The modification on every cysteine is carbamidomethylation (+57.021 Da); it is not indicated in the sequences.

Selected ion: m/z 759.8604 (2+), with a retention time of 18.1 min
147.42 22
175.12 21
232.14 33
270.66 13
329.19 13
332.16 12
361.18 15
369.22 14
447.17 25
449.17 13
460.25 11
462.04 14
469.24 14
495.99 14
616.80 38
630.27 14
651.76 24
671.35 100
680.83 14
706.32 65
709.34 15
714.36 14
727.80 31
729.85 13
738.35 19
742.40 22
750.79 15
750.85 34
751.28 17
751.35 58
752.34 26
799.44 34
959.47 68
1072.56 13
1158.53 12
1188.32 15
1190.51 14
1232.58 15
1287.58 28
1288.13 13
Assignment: TGQCICKPNVEGR (99%)
Mods: only the fixed ones; Chemical formula: C60H103N21O21S2; Error: -1.1 ppm
Marked peaks: 175.12 is y1 | 232.14 is y2 | 361.18 is y3 | 447.17 is b4 | 460.25 is y4 | 616.80 is y10 2+ | 671.35 is y6 | 680.83 is y11 2+ | 709.34 is y12 2+ | 750.85 is precursor-H2O 2+ | 751.35 is precursor-NH3 2+ | 799.44 is y7 | 959.47 is y8 | 1072.56 is y9 | 1158.53 is b10 | 1232.58 is y10 | 1287.58 is b11

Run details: Fragmentation was carried out by HCD. Origin: chemical peptide synthesis.